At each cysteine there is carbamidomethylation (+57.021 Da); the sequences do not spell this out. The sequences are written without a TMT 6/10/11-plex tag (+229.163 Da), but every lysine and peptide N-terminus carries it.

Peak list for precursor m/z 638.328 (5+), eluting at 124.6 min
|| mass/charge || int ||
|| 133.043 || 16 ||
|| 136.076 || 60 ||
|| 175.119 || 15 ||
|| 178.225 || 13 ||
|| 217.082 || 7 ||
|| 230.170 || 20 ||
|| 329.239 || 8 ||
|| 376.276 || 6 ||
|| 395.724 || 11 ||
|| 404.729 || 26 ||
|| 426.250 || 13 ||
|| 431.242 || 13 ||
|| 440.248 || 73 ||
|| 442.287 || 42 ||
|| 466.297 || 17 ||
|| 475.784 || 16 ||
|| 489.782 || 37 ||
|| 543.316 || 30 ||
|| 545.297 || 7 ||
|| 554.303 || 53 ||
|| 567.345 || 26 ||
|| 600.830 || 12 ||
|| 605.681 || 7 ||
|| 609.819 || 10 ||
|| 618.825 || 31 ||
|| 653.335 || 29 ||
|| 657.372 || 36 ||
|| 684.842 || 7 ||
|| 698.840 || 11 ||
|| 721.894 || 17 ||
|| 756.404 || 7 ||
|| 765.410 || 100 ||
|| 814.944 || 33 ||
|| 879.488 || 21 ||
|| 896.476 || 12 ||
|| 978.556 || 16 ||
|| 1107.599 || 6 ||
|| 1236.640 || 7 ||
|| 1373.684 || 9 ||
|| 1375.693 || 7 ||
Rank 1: VHTPSGAVEECYVSELDSDKHTIR - 99%
Mods: only the fixed ones; Formula: C131[13C]8H221N35[15N]2O46S; Cleavages seen: 17 of 23; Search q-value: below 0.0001; Protein: Filamin-C (Flnc, Q8VHX6); Protein positions: 2445-2468; Taxon: Mus musculus; Neutral mass: 3186.604 Da; Residues the ladder does not order: P4-G6, S18-D19, K20-I23
Peak assignments:
133.04 → imm C(cam)
136.08 → imm Y
175.12 → y1
217.08 → int. SE
230.17 → cleaved tag
329.24 → b1
395.72 → b6-H2O^2
404.73 → b6^2
431.24 → b7-H2O^2
440.25 → b7^2
442.29 → y5^2
466.30 → b2
489.78 → b8^2
543.32 → y7^2
545.30 → b9-H2O^2
554.30 → b9^2
567.35 → b3
600.83 → y8^2
609.82 → b10-H2O^2
618.83 → b10^2
657.37 → y9^2
698.84 → b11^2
721.89 → y10^2
756.40 → y11-H2O^2
765.41 → y11^2
814.94 → y12^2
879.49 → b7
896.48 → y13^2
978.56 → b8
1107.60 → b9
1236.64 → b10

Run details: Species sampled: Mus musculus. Digestion was done with trypsin. Instrument: Orbitrap Fusion Lumos, HCD.